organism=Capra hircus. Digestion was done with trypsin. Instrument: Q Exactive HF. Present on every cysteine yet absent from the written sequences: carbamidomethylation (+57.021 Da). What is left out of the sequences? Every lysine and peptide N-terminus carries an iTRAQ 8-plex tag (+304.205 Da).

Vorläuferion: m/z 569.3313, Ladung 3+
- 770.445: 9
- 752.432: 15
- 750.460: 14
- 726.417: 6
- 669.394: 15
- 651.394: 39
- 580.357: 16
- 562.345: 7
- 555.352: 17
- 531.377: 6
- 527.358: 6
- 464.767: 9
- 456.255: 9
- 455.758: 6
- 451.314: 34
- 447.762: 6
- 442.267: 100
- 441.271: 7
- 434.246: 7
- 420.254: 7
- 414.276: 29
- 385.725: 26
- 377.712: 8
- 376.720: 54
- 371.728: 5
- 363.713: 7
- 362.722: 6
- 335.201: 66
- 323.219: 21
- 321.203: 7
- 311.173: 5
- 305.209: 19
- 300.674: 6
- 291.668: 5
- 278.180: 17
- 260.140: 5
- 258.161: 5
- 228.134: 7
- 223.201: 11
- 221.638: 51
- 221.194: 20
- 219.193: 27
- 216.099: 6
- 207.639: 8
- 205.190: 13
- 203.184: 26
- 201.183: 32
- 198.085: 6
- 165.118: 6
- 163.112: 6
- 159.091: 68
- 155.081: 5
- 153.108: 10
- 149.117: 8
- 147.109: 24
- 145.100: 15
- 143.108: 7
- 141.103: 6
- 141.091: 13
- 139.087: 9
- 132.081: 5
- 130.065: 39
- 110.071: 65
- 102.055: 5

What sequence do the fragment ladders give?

With a charge of 3+, the precursor at m/z 569.3313 amounts to 1704.972 Da as a neutral molecule.

Start at 19.018 (water plus a proton) and follow the y series from the C-terminus:
y1 451.314: +432.296 = K(+304.21)
y2 580.357: +129.043 = E
y3 651.394: +71.037 = A
y4 750.460: +99.066 = V
Last y ion to whole peptide (MH+): 955.52 = a gap, left open

Start at 1.007 (a proton) and follow the b series from the N-terminus:
b1 442.267: +441.260 = H with the terminal +304.21
b2 555.352: +113.085 = L/I
b3 669.394: +114.042 = N
b4 770.445: +101.051 = T

b 770.445 plus y 750.460 differs from the neutral mass plus two protons by 186.08 = W

Answer: the peptide is HINTWVAEK, with calculated mass 1704.977 Da. These steps cannot tell L from I.

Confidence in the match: 99%
Assignments:
  442.267 b1
  159.091 imm W
  335.201 b3 2+
  110.071 imm H
  376.720 b4-H2O 2+
  221.638 b1 2+
  651.394 y3
  451.314 y1
  414.276 a1
  385.725 b4 2+
  305.209 tag ion
  278.180 b2 2+
  555.352 b2
  580.357 y2
  752.432 b4-H2O
  669.394 b3
  750.460 y4
  770.445 b4
  562.345 y2-H2O
  228.134 int IN
  198.085 int NT-H2O
  216.099 int NT
  527.358 a2
  102.055 imm E